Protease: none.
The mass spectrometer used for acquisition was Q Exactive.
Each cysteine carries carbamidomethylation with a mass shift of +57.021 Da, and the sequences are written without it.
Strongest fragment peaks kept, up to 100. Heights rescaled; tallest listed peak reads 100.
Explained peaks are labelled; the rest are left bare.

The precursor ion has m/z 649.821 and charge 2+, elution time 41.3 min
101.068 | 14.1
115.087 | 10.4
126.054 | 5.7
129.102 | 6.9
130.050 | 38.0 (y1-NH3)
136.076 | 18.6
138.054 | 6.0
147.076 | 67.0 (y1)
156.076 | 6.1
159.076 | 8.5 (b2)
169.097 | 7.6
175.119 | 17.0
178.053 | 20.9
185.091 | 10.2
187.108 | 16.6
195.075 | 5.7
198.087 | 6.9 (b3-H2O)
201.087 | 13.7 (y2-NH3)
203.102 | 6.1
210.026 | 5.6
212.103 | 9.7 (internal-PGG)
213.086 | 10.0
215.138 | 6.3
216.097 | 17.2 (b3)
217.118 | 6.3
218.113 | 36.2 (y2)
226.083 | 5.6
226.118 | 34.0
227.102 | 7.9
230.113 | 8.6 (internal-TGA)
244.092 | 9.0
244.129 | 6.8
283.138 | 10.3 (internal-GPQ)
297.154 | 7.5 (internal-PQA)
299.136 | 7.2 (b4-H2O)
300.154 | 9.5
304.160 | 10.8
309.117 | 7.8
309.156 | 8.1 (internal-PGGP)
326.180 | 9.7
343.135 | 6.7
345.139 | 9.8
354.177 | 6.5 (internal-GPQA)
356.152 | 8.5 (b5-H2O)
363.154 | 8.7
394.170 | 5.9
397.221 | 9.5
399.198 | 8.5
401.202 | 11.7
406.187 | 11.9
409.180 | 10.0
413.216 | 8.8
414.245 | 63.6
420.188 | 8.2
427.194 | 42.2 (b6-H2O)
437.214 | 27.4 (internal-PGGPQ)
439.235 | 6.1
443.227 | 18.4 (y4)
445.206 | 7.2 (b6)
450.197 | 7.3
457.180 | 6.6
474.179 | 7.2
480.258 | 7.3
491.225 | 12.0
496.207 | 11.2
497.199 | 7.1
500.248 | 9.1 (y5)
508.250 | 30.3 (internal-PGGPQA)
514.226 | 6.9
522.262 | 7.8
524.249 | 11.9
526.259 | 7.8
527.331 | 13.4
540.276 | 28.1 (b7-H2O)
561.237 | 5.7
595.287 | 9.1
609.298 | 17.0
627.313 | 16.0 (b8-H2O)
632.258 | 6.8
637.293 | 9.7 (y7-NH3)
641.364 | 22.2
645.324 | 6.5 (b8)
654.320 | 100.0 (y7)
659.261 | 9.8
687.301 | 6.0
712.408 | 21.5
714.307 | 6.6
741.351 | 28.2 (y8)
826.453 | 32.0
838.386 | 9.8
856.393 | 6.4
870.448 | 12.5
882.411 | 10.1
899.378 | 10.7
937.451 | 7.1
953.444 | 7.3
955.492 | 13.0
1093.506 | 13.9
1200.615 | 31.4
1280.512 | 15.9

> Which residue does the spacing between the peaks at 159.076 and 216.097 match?
A difference of 57.021 is observed; it matches glycine (G), residue mass 57.021.

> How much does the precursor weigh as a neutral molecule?
1297.627 Da. Working: subtract the proton mass 1.00728 from the m/z, then multiply by 2.

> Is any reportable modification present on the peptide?
Modifications to report: none.

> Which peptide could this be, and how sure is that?
  TGGTGALSPGGPQAQ: 0.99